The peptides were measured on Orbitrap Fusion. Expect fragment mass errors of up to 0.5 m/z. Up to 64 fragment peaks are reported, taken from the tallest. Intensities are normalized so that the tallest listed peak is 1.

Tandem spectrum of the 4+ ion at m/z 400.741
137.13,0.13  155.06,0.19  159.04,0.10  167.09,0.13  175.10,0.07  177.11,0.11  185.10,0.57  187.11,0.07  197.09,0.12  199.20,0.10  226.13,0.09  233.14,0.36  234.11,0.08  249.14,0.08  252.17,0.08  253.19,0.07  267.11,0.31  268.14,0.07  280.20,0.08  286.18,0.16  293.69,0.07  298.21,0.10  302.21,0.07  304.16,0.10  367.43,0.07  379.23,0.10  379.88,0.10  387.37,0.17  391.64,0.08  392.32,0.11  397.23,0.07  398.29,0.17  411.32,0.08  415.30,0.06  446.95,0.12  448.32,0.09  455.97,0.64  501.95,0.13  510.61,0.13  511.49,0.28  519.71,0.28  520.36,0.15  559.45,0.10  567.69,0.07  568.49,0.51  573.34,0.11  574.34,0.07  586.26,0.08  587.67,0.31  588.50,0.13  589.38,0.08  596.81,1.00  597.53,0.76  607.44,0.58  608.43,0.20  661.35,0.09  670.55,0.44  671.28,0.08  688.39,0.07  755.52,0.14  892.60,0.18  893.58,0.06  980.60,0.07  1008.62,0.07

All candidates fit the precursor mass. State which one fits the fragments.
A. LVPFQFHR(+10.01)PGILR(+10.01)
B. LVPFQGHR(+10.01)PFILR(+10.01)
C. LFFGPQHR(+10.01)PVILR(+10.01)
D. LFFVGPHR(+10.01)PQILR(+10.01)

C - LFFGPQHR(+10.01)PVILR(+10.01). Looking at matched b and y ions, we get 4 for A, 4 for B, 16 for C and 10 for D.

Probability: 0.99
Labelled peaks: [(596.81, "y_10++"), (455.97, "y_7++"), (607.44, "y_5"), (185.10, "y_1"), (568.49, "y_9++"), (670.55, "y_11++"), (233.14, "a_2"), (519.71, "y_8++"), (608.43, "y_5 M+1"), (387.37, "y_6++"), (510.61, "y_4"), (167.09, "y_1-H2O"), (298.21, "y_2"), (411.32, "y_3"), (280.20, "y_2-H2O")]